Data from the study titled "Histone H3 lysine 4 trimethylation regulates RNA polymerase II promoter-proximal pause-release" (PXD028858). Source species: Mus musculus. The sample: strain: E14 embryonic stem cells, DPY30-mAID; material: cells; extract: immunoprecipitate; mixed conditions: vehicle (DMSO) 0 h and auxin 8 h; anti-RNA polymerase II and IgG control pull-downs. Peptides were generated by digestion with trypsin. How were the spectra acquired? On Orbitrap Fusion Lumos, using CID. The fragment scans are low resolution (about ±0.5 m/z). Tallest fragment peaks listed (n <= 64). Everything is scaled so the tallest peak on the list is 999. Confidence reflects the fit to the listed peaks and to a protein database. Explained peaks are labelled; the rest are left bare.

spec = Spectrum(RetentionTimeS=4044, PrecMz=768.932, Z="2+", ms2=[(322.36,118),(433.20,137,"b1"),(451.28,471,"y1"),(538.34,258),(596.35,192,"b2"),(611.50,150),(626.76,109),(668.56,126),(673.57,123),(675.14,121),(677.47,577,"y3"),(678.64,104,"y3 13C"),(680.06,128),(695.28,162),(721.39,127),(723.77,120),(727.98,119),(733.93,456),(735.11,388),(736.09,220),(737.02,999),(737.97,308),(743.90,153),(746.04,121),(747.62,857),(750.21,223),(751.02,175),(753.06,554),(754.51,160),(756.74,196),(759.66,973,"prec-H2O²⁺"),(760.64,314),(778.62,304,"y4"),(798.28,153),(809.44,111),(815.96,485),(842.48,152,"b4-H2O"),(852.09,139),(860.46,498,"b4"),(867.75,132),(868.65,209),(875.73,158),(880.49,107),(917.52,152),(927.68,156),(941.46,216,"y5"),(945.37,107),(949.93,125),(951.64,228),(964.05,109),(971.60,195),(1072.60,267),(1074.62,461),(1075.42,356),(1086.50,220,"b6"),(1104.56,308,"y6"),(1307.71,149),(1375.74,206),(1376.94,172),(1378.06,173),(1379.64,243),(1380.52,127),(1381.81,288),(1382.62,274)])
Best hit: [+304.2071]-QYYTPEK[+304.2071]
Est. probability: 98%
Formula: C59[13C]14H111N11[15N]4O20
Theoretical neutral mass: 1535.8481 Da
Bonds covered: 5 of 6
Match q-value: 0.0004
Protein match: SWI/SNF-related matrix-associated actin-dependent regulator of chromatin subfamily A containing DEAD/H box 1 (Smarcad1, Q04692)
Taxon: Mus musculus
Precursor neutral mass: 1535.849 Da